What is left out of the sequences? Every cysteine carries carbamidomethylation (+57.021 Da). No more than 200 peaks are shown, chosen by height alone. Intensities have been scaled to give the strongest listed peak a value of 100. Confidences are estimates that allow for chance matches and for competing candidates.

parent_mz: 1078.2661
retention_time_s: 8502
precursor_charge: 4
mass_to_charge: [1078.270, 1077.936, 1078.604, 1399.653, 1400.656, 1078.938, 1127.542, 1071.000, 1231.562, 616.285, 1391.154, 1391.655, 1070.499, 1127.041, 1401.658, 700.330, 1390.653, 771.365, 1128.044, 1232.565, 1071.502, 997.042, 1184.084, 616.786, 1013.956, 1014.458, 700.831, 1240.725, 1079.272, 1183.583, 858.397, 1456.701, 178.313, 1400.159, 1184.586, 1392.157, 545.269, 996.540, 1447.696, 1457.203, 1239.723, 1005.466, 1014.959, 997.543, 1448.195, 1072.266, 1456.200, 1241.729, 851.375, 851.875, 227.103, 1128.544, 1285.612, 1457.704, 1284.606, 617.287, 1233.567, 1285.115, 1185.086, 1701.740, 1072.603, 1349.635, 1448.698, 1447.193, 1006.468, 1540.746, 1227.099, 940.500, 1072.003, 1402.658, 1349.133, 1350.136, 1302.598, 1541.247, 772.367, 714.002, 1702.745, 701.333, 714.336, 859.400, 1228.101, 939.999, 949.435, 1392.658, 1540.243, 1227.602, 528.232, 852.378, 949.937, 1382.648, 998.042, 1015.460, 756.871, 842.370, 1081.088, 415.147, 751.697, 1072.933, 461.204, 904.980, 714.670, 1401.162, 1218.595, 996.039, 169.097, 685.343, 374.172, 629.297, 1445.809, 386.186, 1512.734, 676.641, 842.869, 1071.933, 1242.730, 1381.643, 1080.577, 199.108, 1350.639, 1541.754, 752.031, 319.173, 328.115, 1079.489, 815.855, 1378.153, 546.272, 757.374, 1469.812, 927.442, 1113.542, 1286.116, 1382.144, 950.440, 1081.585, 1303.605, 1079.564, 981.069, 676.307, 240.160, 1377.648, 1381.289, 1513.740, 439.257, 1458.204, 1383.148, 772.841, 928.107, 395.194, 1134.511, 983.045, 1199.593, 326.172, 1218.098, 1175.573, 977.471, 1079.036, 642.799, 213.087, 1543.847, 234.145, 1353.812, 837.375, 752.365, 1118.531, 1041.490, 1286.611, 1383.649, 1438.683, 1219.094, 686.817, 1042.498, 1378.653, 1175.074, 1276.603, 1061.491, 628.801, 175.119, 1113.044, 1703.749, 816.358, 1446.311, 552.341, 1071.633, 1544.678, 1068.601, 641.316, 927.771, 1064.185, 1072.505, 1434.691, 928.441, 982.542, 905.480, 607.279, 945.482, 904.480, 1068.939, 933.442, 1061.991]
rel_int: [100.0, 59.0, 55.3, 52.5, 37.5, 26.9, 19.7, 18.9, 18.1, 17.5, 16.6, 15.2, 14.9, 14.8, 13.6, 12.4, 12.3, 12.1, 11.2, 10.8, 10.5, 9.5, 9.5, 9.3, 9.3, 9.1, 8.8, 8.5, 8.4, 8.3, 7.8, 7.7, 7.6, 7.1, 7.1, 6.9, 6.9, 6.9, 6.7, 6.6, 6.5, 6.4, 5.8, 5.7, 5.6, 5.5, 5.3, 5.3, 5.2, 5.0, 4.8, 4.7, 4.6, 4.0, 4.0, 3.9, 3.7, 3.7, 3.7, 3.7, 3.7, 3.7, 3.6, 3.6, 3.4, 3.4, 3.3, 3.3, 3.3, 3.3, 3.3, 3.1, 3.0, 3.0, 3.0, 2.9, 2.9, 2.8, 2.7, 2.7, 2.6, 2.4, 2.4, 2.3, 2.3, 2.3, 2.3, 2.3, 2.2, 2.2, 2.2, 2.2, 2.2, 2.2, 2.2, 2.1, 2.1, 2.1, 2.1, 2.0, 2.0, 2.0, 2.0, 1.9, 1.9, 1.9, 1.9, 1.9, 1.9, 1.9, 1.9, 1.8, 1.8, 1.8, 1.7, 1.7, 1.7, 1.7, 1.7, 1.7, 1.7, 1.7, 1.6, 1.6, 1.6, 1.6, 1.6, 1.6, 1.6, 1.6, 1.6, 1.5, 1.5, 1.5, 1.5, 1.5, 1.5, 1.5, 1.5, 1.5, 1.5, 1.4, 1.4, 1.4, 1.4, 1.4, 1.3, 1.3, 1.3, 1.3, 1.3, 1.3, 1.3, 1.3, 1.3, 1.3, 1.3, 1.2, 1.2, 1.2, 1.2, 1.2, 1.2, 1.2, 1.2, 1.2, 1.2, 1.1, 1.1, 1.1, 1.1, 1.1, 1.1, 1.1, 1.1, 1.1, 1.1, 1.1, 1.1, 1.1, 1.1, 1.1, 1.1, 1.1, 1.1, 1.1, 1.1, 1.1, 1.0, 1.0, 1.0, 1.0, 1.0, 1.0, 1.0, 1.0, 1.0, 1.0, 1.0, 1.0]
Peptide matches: {"YRLHDNQNGWSGDSAPVELILSDETLPAPEFSPEPESGR": "99%"}
Molecular formula: C188H281N51O66
Monoisotopic mass: 4309.0200 Da
Mass error: +3.6 ppm
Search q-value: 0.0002
Protein's organism: Homo sapiens
Fragment matches: 169.097 [int AP], 175.119 [y1], 199.108 [int PE-CO], 227.103 [int PE], 319.173 [y3], 326.172 [int PVE], 374.172 [int PEF], 386.186 [y7²⁺], 395.194 [int PAPE], 439.257 [int PVEL], 461.204 [int PEFS], 545.269 [y5], 546.272 [y5 isotope], 552.341 [int PVELI], 607.279 [y11-H2O²⁺], 616.285 [y11²⁺], 616.786 [y11²⁺ isotope], 617.287 [y11²⁺ 2nd isotope], 629.297 [int PAPEFS], 642.799 [b10²⁺], 676.307 [b18³⁺], 676.641 [b18³⁺ isotope], 685.343 [b5], 700.330 [y13²⁺], 700.831 [y13²⁺ isotope], 701.333 [y13²⁺ 2nd isotope], 714.002 [b19³⁺], 714.336 [b19³⁺ isotope], 714.670 [b19³⁺ 2nd isotope], 751.697 [b20³⁺], 752.031 [b20³⁺ isotope], 752.365 [b20³⁺ 2nd isotope], 756.871 [y14²⁺], 757.374 [y14²⁺ isotope], 771.365 [y7], 772.367 [y7 isotope], 815.855 [b14²⁺], 816.358 [b14²⁺ isotope], 842.370 [b15-H2O²⁺], 842.869 [b15-H2O²⁺ isotope], 851.375 [b15²⁺], 851.875 [b15²⁺ isotope], 852.378 [b15²⁺ 2nd isotope], 858.397 [y8], 859.400 [y8 isotope], 927.442 [b7], 928.441 [b7 isotope], 933.442 [b25³⁺], 949.435 [b17²⁺], 949.937 [b17²⁺ isotope], 950.440 [b17²⁺ 2nd isotope], 1005.466 [y9], 1006.468 [y9 isotope], 1013.956 [b18²⁺], 1014.458 [b18²⁺ isotope], 1014.959 [b18²⁺ 2nd isotope], 1015.460 [b18²⁺ 3rd isotope], 1041.490 [b8], 1042.498 [b8 isotope], 1061.491 [b19-H2O²⁺], 1061.991 [b19-H2O²⁺ isotope], 1070.499 [b19²⁺], 1071.000 [b19²⁺ isotope], 1071.502 [b19²⁺ 2nd isotope], 1072.003 [b19²⁺ 3rd isotope], 1078.270 [parent⁴⁺], 1118.531 [b20-NH3²⁺], 1127.041 [b20²⁺], 1127.542 [b20²⁺ isotope], 1128.044 [b20²⁺ 2nd isotope], 1128.544 [b20²⁺ 3rd isotope], 1134.511 [y10], 1175.074 [b21-NH3²⁺], 1175.573 [b21-NH3²⁺ isotope], 1183.583 [b21²⁺], 1184.084 [b21²⁺ isotope], 1184.586 [b21²⁺ 2nd isotope], 1185.086 [b21²⁺ 3rd isotope], 1218.098 [b22-H2O²⁺], 1218.595 [b22-H2O²⁺ isotope], 1219.094 [b22-H2O²⁺ 2nd isotope], 1227.099 [b22²⁺], 1227.602 [b22²⁺ isotope], 1228.101 [b22²⁺ 2nd isotope], 1231.562 [y11], 1232.565 [y11 isotope], 1233.567 [y11 2nd isotope], 1302.598 [y12], 1303.605 [y12 isotope], 1349.133 [b24²⁺], 1349.635 [b24²⁺ isotope], 1350.136 [b24²⁺ 2nd isotope], 1350.639 [b24²⁺ 3rd isotope], 1381.643 [y13-H2O], 1382.648 [y13-H2O isotope], 1383.649 [y13-H2O 2nd isotope], 1390.653 [b25-H2O²⁺], 1391.154 [b25-H2O²⁺ isotope], 1391.655 [b25-H2O²⁺ 2nd isotope], 1392.157 [b25-H2O²⁺ 3rd isotope], 1399.653 [y13], 1400.656 [y13 isotope], 1401.658 [y13 2nd isotope], 1402.658 [y13 3rd isotope], 1447.193 [b26-H2O²⁺], 1447.696 [b26-H2O²⁺ isotope], 1448.195 [b26-H2O²⁺ 2nd isotope], 1448.698 [b26-H2O²⁺ 3rd isotope], 1456.200 [b26²⁺], 1456.701 [b26²⁺ isotope], 1457.203 [b26²⁺ 2nd isotope], 1457.704 [b26²⁺ 3rd isotope], 1512.734 [y14], 1513.740 [y14 isotope], 1540.243 [b28²⁺], 1540.746 [b28²⁺ isotope], 1541.247 [b28²⁺ 2nd isotope], 1541.754 [b28²⁺ 3rd isotope], 1701.740 [b15], 1702.745 [b15 isotope], 1703.749 [b15 2nd isotope]

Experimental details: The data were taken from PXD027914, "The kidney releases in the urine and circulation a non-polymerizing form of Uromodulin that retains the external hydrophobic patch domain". Biological source: Homo sapiens. The sample: method: Orbitrap Fusion Lumos, trypsin digest, EThcD. The protease here was trypsin. Fragmentation | HCD.